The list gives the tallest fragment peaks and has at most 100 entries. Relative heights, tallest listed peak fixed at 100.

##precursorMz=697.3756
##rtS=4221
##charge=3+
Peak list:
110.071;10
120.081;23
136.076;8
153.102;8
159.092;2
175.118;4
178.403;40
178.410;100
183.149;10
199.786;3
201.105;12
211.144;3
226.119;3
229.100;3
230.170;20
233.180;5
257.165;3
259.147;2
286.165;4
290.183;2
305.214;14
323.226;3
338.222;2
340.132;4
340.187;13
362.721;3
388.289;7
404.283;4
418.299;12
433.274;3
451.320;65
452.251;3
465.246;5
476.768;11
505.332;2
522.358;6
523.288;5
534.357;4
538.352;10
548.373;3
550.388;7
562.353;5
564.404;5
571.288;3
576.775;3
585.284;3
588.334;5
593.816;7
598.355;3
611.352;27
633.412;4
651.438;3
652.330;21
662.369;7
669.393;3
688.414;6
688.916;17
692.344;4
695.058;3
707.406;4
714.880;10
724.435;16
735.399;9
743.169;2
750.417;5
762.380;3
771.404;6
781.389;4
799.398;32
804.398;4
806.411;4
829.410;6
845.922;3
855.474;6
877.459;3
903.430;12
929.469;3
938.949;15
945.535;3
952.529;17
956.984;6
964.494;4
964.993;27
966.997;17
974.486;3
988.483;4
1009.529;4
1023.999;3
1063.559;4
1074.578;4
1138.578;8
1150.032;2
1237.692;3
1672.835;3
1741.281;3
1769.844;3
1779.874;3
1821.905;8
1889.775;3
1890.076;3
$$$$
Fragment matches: immonium F = 120.081, tag ion = 305.214, int PLE = 340.187, y3^2+ = 362.721, y1 = 451.320, b1 = 452.251, y5^2+ = 476.768, b2 = 523.288, b3-64 = 588.334, y2 = 611.352, b3 = 652.330, y3-17 = 707.406, y3 = 724.435, b4-64 = 735.399, a4 = 771.404, b4-18 = 781.389, b4 = 799.398, y4 = 855.474, b6-64 = 945.535, y5 = 952.529, b6 = 1009.529, y6-18 = 1063.559, b7-64 = 1074.578, b7 = 1138.578
Ranked matches: {"[TMTpro]-M[Oxidation]AEFPLEPMLC[Carbamidomethyl]K[TMTpro]": "90%"}
Mods: a TMTpro tag on the N-terminus, oxidation on M1, carbamidomethylation on C11 and a TMTpro tag on K12
Formula: C81[13C]14H154N16[15N]4O25S3
Error: +6.8 ppm
Intensity explained: 36%
Cleavages seen: 10 of 11
Species: Homo sapiens
Neutral mass: 2089.105 Da
Residues whose order the peaks leave open: P5-L6

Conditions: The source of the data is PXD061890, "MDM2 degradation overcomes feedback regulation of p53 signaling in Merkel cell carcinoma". The analysed material came from Homo sapiens. enzyme=trypsin. Acquisition: HCD on Orbitrap Fusion Lumos.